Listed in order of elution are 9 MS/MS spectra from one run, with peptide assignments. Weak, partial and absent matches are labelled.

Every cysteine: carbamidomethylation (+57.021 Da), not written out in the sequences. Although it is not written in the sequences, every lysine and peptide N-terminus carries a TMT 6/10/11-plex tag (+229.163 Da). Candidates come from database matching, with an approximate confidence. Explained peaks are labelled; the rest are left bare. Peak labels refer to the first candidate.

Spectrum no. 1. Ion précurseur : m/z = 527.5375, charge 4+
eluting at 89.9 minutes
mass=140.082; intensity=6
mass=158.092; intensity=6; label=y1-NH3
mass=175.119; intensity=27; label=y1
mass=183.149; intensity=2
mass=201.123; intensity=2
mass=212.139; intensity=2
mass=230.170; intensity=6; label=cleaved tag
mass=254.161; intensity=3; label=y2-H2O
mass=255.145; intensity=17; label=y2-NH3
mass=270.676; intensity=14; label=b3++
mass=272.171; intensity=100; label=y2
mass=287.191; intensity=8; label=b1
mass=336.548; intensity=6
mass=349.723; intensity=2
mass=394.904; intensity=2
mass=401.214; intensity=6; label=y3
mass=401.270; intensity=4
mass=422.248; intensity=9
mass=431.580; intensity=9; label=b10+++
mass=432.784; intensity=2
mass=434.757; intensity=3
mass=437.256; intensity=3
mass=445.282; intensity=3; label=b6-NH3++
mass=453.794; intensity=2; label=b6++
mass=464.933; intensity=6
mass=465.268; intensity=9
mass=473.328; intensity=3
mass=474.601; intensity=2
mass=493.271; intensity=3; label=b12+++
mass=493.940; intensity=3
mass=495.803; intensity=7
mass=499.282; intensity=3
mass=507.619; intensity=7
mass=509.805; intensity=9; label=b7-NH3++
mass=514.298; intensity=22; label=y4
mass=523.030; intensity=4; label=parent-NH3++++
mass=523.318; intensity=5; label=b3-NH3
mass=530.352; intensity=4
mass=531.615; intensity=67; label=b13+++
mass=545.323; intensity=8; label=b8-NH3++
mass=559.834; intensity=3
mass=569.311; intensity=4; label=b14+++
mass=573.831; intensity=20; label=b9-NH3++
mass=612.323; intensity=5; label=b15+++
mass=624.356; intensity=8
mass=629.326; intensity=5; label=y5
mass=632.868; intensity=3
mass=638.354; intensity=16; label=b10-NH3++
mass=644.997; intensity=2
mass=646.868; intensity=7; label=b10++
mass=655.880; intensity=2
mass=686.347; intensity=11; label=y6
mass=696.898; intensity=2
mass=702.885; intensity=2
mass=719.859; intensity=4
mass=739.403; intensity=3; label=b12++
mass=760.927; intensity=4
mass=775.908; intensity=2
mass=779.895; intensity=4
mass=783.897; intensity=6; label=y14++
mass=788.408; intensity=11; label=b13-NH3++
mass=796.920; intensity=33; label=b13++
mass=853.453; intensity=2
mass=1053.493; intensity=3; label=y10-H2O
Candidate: GPRPIREAGEQGDIEPR isolated at M+1 (confidence 99%)
Intensity explained: 78%; Backbone bonds with an ion: 10 of 16; Protein: Ras GTPase-activating protein-binding protein 1 (G3BP1, Q13283); Protein's organism: Homo sapiens

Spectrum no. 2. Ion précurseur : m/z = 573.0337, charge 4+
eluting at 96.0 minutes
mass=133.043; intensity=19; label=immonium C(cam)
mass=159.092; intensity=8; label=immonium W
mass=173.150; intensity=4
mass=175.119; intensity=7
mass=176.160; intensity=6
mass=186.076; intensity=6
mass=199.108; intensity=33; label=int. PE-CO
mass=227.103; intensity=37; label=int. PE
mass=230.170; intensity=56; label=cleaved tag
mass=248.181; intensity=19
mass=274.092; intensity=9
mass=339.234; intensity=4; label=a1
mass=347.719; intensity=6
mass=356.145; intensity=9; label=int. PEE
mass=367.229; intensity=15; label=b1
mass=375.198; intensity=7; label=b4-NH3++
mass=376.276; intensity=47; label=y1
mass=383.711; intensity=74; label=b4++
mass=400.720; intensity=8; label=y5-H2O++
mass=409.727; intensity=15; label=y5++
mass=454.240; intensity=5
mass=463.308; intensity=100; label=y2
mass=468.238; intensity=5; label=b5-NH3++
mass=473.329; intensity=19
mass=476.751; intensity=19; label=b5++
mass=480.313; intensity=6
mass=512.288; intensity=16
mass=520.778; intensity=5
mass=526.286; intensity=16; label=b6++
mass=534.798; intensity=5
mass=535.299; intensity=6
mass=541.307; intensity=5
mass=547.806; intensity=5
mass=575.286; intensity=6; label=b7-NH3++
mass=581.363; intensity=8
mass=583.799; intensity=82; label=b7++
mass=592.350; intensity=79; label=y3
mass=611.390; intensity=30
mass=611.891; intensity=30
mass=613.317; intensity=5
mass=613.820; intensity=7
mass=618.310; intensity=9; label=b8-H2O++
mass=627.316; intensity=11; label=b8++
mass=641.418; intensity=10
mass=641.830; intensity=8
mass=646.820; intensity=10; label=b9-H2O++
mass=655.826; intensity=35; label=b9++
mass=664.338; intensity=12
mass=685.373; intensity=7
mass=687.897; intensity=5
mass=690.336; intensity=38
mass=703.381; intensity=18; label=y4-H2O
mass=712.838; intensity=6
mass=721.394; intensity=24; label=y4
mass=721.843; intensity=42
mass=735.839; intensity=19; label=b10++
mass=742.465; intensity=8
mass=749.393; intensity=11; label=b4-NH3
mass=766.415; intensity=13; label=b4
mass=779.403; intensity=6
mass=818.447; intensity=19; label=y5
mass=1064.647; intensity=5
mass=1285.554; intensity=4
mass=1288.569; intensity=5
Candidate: HRQDWVDSGCPEESK isolated at M+1 (confidence 99%)
Intensity explained: 69%; Backbone bonds with an ion: 12 of 14; Protein: Plexin domain-containing protein 2 (PLXDC2, Q6UX71); Protein's organism: Homo sapiens

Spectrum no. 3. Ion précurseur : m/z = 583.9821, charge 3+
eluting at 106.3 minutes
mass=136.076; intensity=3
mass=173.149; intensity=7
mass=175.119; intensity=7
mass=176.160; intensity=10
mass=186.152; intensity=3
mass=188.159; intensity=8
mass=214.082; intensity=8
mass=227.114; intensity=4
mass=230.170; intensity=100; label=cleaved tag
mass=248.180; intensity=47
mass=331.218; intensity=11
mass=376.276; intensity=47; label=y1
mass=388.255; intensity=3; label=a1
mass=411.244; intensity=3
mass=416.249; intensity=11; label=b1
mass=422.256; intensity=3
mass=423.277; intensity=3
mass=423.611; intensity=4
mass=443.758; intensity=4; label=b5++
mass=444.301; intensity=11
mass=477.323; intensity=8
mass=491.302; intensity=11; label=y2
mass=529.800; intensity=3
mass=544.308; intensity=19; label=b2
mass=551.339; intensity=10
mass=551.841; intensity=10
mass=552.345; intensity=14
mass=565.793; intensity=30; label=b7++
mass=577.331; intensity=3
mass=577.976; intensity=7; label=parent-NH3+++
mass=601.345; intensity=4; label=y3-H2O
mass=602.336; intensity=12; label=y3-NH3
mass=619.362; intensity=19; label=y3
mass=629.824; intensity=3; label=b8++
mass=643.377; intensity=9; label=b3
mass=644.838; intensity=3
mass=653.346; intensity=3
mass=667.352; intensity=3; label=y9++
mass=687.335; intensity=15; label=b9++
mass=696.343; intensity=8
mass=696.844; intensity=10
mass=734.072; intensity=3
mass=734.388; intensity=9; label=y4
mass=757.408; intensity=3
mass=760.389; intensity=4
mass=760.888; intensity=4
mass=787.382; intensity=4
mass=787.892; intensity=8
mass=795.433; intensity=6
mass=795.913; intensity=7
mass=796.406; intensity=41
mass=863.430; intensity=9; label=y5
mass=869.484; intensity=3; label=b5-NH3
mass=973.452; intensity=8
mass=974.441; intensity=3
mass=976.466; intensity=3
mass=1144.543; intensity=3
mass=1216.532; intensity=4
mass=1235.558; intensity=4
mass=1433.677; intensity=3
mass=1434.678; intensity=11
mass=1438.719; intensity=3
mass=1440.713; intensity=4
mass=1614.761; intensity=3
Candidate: WQVSREDQDK isolated at M+1 (confidence 99%)
Intensity explained: 49%; Backbone bonds with an ion: 8 of 9; Protein: Acetyl-CoA acetyltransferase, cytosolic (ACAT2, Q9BWD1); Protein's organism: Homo sapiens

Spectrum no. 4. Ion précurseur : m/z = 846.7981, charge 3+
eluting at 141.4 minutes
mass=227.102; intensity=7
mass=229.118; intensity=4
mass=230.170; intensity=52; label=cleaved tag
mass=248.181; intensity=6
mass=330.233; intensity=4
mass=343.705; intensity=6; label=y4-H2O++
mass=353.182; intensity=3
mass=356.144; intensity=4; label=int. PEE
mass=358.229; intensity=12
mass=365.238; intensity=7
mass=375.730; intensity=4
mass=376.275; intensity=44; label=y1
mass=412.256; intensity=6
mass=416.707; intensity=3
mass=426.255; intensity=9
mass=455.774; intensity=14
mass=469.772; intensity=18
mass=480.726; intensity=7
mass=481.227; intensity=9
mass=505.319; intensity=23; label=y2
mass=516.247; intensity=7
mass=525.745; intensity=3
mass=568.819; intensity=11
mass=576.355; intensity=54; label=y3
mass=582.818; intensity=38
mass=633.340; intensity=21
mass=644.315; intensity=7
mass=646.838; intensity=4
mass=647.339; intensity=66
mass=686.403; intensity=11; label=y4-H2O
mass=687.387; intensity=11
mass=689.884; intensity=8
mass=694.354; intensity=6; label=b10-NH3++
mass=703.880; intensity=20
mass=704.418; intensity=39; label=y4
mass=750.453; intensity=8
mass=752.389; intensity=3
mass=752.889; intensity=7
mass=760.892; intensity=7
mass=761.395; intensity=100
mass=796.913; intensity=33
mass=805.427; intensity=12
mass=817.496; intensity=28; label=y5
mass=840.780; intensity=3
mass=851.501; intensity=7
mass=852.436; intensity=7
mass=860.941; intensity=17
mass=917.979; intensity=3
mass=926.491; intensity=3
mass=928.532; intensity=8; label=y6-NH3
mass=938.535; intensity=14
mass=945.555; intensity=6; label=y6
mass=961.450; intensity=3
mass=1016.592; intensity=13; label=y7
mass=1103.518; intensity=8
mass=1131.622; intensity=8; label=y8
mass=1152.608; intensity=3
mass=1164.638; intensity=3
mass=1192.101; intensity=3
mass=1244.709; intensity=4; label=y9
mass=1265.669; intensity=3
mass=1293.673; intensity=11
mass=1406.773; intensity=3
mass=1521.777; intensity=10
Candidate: ARQYTSPEEIDAQLQAEK isolated at M+3 (confidence 90%)
Intensity explained: 34%; Backbone bonds with an ion: 9 of 17; Protein: 28 kDa heat- and acid-stable phosphoprotein (PDAP1, Q13442); Protein's organism: Homo sapiens

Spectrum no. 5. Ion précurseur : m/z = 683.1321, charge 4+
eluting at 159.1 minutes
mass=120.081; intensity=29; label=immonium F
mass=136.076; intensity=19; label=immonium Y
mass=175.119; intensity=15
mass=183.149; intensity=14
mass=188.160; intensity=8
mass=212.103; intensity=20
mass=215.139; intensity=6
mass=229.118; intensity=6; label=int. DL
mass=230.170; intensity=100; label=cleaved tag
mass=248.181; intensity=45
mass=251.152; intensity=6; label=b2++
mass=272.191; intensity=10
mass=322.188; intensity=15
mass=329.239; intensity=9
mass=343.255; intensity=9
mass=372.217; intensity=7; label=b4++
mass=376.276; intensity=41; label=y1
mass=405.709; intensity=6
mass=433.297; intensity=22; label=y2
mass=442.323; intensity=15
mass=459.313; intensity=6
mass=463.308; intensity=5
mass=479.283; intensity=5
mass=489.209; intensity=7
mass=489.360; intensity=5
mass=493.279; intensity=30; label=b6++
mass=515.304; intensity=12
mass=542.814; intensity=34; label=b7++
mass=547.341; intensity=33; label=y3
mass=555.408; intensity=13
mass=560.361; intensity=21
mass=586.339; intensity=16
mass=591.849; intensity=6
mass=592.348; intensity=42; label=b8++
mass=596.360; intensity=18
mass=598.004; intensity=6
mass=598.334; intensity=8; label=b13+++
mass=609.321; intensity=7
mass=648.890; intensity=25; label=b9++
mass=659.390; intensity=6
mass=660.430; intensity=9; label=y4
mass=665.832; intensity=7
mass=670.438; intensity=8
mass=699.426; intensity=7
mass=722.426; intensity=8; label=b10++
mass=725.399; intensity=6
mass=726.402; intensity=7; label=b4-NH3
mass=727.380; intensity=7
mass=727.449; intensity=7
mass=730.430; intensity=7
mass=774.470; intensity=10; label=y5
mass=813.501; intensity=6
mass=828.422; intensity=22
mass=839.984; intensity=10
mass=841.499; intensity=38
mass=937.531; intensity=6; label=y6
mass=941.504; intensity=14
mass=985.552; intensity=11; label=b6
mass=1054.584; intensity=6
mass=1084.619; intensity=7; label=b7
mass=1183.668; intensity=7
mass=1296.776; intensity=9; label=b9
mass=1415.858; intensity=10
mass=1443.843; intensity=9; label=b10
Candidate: RDLEIEVVLFHPN[Deamidated]YNINGK (confidence 65%) or RDLEIEVVLFHPNYNINGK isolated at M+1 (confidence 25%)
Protein: Complement factor B (CFB, P00751); Protein's organism: Homo sapiens

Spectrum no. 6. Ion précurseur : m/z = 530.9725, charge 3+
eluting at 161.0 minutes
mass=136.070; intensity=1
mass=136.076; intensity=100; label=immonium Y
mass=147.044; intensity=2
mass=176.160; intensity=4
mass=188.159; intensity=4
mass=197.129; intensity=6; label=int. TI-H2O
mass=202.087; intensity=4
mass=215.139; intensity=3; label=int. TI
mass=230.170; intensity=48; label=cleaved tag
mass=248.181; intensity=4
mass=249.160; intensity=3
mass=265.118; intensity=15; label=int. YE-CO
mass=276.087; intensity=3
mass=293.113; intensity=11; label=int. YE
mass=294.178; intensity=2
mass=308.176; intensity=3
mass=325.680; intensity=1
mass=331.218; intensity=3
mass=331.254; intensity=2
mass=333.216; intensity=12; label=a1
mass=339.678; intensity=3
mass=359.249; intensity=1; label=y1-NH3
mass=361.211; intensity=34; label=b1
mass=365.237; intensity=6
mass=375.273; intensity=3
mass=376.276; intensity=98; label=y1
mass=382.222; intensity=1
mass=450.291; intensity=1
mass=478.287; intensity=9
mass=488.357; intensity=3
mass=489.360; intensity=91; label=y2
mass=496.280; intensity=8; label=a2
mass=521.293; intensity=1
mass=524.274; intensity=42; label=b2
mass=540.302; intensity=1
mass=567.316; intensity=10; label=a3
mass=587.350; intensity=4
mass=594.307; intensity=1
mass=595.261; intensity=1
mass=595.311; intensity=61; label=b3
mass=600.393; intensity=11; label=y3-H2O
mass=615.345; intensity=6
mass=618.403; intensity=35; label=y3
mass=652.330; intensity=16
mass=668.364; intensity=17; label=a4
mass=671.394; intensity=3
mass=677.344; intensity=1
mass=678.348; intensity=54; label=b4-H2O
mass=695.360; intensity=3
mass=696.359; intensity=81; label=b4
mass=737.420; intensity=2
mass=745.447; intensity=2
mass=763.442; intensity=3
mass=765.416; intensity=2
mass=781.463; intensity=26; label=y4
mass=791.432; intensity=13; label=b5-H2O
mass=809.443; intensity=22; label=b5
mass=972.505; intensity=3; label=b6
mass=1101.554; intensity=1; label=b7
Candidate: MYATIYELK isolated at M+1 (confidence 99%)
Intensity explained: 88%; Backbone bonds with an ion: 8 of 8; Protein: Neutrophil gelatinase-associated lipocalin (LCN2, P80188); Protein's organism: Homo sapiens

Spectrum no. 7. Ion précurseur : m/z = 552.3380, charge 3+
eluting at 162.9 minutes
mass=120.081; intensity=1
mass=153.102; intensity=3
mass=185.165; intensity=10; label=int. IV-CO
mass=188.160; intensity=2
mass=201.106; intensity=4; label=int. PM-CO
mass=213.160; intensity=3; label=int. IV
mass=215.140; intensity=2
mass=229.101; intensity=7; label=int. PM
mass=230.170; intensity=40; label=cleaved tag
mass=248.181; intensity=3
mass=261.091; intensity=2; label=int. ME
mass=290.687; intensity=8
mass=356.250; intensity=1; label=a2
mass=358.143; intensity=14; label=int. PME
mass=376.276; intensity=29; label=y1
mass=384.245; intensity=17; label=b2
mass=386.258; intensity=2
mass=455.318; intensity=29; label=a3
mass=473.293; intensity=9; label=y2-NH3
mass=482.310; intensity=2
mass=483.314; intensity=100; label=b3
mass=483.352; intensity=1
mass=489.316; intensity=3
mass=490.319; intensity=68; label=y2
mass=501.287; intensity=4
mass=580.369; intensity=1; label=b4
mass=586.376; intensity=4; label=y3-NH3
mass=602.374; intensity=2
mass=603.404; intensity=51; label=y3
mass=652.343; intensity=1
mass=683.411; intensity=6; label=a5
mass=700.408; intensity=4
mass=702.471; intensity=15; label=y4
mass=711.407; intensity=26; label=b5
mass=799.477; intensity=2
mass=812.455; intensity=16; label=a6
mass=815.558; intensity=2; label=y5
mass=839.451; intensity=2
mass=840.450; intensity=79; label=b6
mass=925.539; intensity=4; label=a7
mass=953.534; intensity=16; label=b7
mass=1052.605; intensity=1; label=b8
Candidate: PGVPMEIVLNK (confidence 99%)
Intensity explained: 93%; Backbone bonds with an ion: 9 of 10; Protein: Hypoxia up-regulated protein 1 (HYOU1, Q9Y4L1); Protein's organism: Homo sapiens

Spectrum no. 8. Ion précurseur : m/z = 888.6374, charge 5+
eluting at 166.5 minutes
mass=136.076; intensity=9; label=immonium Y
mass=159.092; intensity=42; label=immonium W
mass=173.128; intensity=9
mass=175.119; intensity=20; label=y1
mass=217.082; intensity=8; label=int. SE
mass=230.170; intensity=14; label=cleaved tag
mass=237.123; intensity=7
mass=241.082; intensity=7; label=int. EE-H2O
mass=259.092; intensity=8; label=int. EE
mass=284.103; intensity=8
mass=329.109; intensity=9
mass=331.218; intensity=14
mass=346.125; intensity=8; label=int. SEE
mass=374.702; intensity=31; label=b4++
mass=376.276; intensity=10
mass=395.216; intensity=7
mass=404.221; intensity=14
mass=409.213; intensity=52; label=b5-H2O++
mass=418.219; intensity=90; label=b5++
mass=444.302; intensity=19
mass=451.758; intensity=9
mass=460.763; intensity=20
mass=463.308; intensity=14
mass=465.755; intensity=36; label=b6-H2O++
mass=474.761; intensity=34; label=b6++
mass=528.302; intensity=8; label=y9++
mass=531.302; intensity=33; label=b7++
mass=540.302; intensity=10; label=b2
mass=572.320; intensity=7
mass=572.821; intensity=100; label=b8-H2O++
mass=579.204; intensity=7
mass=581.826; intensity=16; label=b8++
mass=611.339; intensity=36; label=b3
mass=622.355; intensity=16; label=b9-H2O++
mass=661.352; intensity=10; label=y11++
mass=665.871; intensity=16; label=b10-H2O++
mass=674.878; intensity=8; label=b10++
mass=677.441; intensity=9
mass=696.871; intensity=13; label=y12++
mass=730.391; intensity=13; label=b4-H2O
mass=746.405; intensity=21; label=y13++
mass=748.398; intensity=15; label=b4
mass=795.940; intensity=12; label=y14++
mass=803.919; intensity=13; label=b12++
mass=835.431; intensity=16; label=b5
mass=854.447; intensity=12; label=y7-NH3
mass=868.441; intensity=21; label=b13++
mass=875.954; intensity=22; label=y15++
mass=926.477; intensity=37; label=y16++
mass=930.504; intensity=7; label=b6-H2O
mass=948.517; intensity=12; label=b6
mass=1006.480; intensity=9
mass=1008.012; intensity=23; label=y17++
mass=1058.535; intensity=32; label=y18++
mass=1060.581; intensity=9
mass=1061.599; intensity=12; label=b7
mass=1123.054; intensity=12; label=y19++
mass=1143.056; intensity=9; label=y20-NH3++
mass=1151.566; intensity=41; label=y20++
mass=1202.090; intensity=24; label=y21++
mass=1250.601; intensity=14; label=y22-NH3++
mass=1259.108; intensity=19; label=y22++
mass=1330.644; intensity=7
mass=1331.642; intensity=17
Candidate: YFAHSILTVSEEEWNTGETYTCVVAHEALPNRVTER isolated at M+1 (confidence 95%)
Intensity explained: 83%; Backbone bonds with an ion: 24 of 35; Protein: Immunoglobulin heavy constant mu (IGHM, P01871); Protein's organism: Homo sapiens

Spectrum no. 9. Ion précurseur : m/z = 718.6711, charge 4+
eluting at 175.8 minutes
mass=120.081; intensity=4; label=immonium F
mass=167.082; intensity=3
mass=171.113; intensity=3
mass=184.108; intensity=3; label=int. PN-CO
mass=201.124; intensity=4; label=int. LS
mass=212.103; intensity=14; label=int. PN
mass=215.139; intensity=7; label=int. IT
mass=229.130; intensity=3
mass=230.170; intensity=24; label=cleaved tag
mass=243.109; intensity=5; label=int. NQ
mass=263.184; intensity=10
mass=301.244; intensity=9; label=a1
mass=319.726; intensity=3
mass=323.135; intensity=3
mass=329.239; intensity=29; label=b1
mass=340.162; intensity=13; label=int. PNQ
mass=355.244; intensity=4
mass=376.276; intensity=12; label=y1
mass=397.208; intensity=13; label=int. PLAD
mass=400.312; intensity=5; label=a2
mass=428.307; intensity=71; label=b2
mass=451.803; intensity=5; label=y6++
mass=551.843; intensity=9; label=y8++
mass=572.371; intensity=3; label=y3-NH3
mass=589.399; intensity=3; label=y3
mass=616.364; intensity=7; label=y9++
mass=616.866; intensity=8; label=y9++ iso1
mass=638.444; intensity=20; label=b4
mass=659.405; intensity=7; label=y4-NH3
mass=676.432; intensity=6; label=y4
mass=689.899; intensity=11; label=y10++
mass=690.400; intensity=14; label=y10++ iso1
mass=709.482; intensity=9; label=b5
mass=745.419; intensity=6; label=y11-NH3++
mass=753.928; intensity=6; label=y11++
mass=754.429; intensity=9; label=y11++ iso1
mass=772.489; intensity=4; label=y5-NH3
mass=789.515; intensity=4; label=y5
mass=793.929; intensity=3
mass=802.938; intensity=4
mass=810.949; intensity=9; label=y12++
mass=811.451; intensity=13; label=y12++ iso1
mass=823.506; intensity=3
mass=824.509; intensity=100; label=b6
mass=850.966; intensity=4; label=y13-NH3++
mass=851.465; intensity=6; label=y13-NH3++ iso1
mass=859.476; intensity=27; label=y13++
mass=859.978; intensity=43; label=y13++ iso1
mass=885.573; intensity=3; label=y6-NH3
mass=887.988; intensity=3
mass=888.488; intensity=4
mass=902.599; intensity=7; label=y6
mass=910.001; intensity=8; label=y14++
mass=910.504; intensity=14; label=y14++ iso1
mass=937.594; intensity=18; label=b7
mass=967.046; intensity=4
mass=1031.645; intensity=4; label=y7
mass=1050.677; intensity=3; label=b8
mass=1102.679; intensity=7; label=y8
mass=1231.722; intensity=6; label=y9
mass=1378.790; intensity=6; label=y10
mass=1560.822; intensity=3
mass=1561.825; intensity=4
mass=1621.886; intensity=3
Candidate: VVPLADIITPNQFEAELLSGRK isolated at M+3 (confidence 98%)
Intensity explained: 91%; Backbone bonds with an ion: 19 of 21; Protein: Pyridoxal kinase (PDXK, O00764); Protein's organism: Homo sapiens

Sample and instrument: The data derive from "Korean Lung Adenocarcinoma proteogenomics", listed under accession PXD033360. Sample origin: Homo sapiens. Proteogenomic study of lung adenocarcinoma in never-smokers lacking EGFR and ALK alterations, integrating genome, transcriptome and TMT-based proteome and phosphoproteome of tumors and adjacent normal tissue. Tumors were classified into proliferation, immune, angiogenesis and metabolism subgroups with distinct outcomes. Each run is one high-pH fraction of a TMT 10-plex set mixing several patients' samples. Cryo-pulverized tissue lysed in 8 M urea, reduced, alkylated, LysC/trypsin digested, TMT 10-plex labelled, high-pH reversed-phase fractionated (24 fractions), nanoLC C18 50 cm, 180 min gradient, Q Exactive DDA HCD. Sample details: material: lung tissue; clinical group: never-smoker lung adenocarcinoma without EGFR or ALK alteration; extract: tryptic peptides, high-pH reversed-phase fraction, global proteome; fraction: 17. Digestion protease: trypsin. The instrument was Q Exactive, and the fragmentation method was HCD.